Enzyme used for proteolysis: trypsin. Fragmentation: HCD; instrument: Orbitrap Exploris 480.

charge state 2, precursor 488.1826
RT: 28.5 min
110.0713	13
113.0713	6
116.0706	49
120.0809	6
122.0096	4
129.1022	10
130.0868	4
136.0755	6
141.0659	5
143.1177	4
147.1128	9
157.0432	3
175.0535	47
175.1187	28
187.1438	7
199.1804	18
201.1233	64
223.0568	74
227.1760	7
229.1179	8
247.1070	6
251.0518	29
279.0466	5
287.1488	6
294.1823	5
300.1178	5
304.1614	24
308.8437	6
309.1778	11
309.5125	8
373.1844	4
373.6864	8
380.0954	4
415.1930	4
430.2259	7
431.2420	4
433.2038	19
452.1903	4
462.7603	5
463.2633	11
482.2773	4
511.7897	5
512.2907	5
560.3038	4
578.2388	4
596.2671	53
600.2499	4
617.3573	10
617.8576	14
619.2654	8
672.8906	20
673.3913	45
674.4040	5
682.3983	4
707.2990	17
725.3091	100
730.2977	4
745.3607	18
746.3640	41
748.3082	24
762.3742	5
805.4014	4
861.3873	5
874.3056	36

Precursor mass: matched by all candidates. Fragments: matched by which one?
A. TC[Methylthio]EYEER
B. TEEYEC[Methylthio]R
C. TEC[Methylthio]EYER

Choose A, TC[Methylthio]EYEER.

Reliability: firm, 99%
Labelled peaks:
immonium Y	136.0755
y1	175.1187
a2	223.0568
b2	251.0518
y2	304.1614
b3	380.0954
y3-H2O	415.1930
y3	433.2038
y4	596.2671
y5-H2O	707.2990
y5	725.3091
y6	874.3056